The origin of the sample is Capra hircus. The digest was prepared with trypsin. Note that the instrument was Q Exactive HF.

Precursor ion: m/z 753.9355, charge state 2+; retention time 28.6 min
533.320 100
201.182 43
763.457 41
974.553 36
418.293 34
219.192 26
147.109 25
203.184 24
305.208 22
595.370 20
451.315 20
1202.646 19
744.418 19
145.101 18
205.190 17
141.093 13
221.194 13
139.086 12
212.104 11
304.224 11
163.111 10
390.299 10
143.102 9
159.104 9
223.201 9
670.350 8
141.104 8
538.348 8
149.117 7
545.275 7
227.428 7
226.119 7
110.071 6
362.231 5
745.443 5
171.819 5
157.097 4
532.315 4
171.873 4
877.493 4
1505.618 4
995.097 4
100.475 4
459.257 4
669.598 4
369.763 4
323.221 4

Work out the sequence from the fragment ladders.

With a charge of 2+, the precursor at m/z 753.9355 amounts to 1505.856 Da as a neutral molecule.

With water plus a proton (19.018) as the starting point, the y ladder from the C-terminus reads:
y1 451.315: +432.297 = K(+304.21)
y2 538.348: +87.033 = S
y3 595.370: +57.022 = G
y5 763.457: +168.087 = perhaps A + P (order unknown)
y6 877.493: +114.036 = N
y7 974.553: +97.060 = P
Intact peptide (MH+) less the final y ion: 532.31 = perhaps D + L/I, or E + V, or M + P, or N + N, after taking off the terminal +304.21 (order unknown)

The b-ion series, read from the N-terminus, with a start of 1.007 (one proton):
b1 418.293: +417.286 = L/I with the terminal +304.21
b2 533.320: +115.027 = D
b4 744.418: +211.098 = perhaps N + P (order unknown)

These steps get as far as [iTRAQ8plex]-LDPN[168.087]GSK[iTRAQ8plex], leaving the gaps open. Mass does not tell L from I, so L stands for either.

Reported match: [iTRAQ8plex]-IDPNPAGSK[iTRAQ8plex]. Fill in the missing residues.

168.087 Da is PA, whose residues add up to 168.090.
Its calculated mass is 1505.866 Da, and the precursor gives 1505.856.

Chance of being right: 99%
Peak identities: 212.104 -> internal-PN, 226.119 -> internal-PAG, 305.208 -> tag ion, 390.299 -> a1+, 418.293 -> b1+, 451.315 -> y1+, 533.320 -> b2+, 538.348 -> y2+, 595.370 -> y3+, 744.418 -> b4+, 745.443 -> y5-H2O+, 763.457 -> y5+, 877.493 -> y6+, 974.553 -> y7+